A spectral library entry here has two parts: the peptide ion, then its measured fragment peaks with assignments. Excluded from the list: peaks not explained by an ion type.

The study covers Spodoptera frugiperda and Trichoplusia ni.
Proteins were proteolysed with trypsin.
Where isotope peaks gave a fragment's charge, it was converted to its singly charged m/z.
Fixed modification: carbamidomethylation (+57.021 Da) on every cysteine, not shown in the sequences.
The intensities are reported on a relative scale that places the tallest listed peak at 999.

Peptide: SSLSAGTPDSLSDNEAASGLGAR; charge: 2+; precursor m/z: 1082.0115
159.076	16	SA internal
270.145	39	b3-H2O
288.157	22	b3
300.118	24	PDS internal
303.178	29	y3
357.176	29	b4-H2O
428.216	24	b5-H2O
485.238	23	b6-H2O
560.315	74	y6
586.284	35	b7-H2O
631.354	70	y7
702.389	80	y8
831.442	29	y9
945.473	181	y10
1060.503	85	y11
1073.027	29	prec-H2O²⁺
1147.537	418	y12
1260.616	91	y13
1347.649	203	y14
1462.703	26	y15
1542.714	39	y16-NH3
1559.735	999	y16
1660.770	29	y17
1699.804	65	y18-H2O
1717.806	249	y18
1788.857	33	y19
Probability correct: 99%

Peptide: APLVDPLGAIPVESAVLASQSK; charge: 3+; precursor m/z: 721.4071
169.098	49	b2
169.134	257	PV-CO internal
183.149	20	PL-CO internal
197.129	202	PV internal
211.145	21	PL internal
234.145	74	y2
258.145	21	SAV internal
268.165	32	PLG internal
282.185	46	b3
310.213	20	PLV internal
326.171	264	DPL internal
339.203	84	PLGA internal
345.178	28	y3-NH3
362.203	59	y3
381.248	21	b4
413.204	47	PVES internal
425.242	114	PLVD internal
449.234	281	y4
452.288	32	PLGAI internal
484.238	50	PVESA internal
496.276	148	b5
520.274	398	y5
583.311	33	PVESAV internal
608.331	157	y12²⁺
633.358	424	y6
732.427	358	y7
763.435	290	b8
803.460	168	y8
834.474	642	b9
890.499	315	y9
947.557	999	b10
1001.526	86	y10-H2O
1019.539	488	y10
1118.612	141	y11
1143.689	27	b12
1197.656	29	y12-H2O
1215.662	524	y12
Probability correct: 99%

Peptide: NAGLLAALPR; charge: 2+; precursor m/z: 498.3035
158.093	305	a2
169.061	43	b2-NH3
175.119	31	y1
186.088	526	b2
226.083	45	b3-NH3
242.150	40	AGL internal
243.109	414	b3
255.146	109	y2-NH3
256.168	17	LAA internal
272.172	123	y2
284.198	17	GLL internal
328.199	72	a4
339.165	40	b4-NH3
356.193	149	b4
368.232	17	y3-NH3
385.256	84	y3
441.285	16	y9²⁺
452.253	21	b5-NH3
456.294	272	y4
469.281	16	b5
523.290	16	b6-NH3
527.331	802	y5
594.330	12	b7-NH3
640.415	999	y6
753.501	225	y7
810.521	919	y8
881.557	38	y9
Probability correct: 99%

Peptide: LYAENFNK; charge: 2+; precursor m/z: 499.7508
120.081	15	F immonium
129.103	67	y1-H2O
136.076	551	Y immonium
147.113	23	y1
201.087	34	AE internal
207.113	29	YA-CO internal
234.124	21	NF-CO internal
235.108	30	YA internal
244.093	21	EN internal
244.129	21	y2-NH3
249.160	614	a2
261.156	134	y2
262.119	41	NF internal
277.155	154	b2
315.130	109	AEN internal
364.152	18	YAE internal
408.224	99	y3
434.204	50	y7-H2O²⁺
462.197	40	AENF internal
505.244	19	y4-NH3
522.268	142	y4
633.303	26	y5-H2O
634.288	20	y5-NH3
651.310	162	y5
704.340	19	y6-H2O
705.324	51	y6-NH3
722.348	999	y6
868.388	27	y7-NH3
885.410	438	y7
Probability correct: 99%